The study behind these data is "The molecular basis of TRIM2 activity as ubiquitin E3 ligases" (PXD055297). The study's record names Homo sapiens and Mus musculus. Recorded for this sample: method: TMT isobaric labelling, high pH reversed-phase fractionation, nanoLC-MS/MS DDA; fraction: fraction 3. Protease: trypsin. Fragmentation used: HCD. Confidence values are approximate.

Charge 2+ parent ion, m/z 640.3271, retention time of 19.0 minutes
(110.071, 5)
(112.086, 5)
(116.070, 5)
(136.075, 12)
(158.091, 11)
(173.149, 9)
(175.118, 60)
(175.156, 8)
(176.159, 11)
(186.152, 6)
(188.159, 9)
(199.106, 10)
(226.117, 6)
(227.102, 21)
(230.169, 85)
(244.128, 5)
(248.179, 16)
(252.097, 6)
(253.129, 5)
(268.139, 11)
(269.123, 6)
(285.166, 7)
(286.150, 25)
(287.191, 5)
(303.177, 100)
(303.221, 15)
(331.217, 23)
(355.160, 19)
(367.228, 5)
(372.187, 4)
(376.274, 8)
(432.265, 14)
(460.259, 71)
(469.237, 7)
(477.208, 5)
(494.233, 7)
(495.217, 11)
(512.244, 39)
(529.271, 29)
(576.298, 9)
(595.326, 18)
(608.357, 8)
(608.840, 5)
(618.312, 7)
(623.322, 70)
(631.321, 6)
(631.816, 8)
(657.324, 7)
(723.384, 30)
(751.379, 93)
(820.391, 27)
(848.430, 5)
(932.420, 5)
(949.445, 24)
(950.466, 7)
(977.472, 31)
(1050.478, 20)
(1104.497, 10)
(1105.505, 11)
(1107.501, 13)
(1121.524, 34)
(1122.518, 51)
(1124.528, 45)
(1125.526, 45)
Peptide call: [+229.1629]-TEYQPEQR, probability 0.99
Elemental formula: C52[13C]4H87N14[15N]O19
Precursor mass error: -0.8 ppm
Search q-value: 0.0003
From protein: Neuronal vesicle trafficking-associated protein 2 (Nsg2, P47759)
Residues: 50-57
Protein's organism: Mus musculus
Neutral mass: 1278.640 Da
Stretches of unproven order: none
Assigned peaks:
immonium R-NH3 112.086
immonium Y 136.075
y1-NH3 158.091
y1 175.118
PE-CO internal 199.106
QP internal 226.117
PE internal 227.102
cleaved tag 230.169
y2-H2O 285.166
y2-NH3 286.150
y2 303.177
a1 303.221
b1 331.217
QPE internal 355.160
a2 432.265
b2 460.259
y4-NH3 512.244
y4 529.271
a3 595.326
b3 623.322
parent-H2O++ 631.321
parent-NH3++ 631.816
y5 657.324
a4 723.384
b4 751.379
y6 820.391
b5 848.430
b6 977.472